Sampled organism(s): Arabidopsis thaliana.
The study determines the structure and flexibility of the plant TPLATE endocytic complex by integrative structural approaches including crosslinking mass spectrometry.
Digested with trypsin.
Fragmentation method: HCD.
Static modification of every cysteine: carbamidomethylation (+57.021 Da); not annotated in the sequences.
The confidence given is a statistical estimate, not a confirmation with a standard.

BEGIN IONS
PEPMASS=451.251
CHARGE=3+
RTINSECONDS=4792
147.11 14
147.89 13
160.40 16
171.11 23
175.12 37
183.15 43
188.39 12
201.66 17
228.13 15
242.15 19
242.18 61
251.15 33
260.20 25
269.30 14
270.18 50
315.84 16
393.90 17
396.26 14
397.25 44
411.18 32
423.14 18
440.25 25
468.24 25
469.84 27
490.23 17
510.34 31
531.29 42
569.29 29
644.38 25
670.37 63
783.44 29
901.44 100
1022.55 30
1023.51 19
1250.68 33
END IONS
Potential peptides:
#1 TPLQELCLHIK, 99%
Molecular formula: C60H102N16O17S; Explained intensity: 47%; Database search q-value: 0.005; Neutral mass: 1350.731 Da; Stretches of unproven order: P2-Q4
Annotated peaks: 670.37 -> y5; 242.18 -> y2-H2O; 397.25 -> y3; 1250.68 -> y10; 411.18 -> int(CLH); 510.34 -> y4; 1022.55 -> y8-H2O; 569.29 -> b5; 783.44 -> y6; 260.20 -> y2; 440.25 -> b4; 468.24 -> int(PLQE); 171.11 -> a2; 1023.51 -> y8-NH3; 147.11 -> y1